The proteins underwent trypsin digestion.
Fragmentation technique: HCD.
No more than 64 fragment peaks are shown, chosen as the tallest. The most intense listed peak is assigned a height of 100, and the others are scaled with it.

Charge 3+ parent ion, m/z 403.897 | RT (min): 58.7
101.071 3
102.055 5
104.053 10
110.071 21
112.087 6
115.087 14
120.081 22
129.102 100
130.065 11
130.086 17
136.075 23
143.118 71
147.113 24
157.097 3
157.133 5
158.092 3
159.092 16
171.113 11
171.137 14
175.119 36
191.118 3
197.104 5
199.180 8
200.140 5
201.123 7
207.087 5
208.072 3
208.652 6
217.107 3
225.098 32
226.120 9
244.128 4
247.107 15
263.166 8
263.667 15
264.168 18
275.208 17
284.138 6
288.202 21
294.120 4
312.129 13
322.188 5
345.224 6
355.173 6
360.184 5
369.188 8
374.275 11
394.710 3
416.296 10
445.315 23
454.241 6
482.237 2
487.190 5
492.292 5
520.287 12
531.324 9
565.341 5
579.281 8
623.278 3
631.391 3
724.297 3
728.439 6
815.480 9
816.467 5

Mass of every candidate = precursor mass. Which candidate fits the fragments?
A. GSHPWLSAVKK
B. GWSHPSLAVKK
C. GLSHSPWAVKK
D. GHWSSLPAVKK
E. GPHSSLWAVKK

(C)
Number of matched b and y ions: 4 for A, 4 for B, 11 for C, 4 for D and 6 for E.

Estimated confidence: almost certain
What each peak is: 129.102: y1-H2O | 143.118: a2 | 147.113: y1 | 445.315: y4 | 110.071: immonium H | 275.208: y2 | 130.086: y1-NH3 | 159.092: immonium W | 312.129: internal SHS | 520.287: y9++ | 171.113: b2 | 374.275: y3 | 815.480: y7 | 579.281: b6 | 728.439: y6 | 355.173: internal PWA | 454.241: a5 | 294.120: internal SHS-H2O | 631.391: y5 | 482.237: b5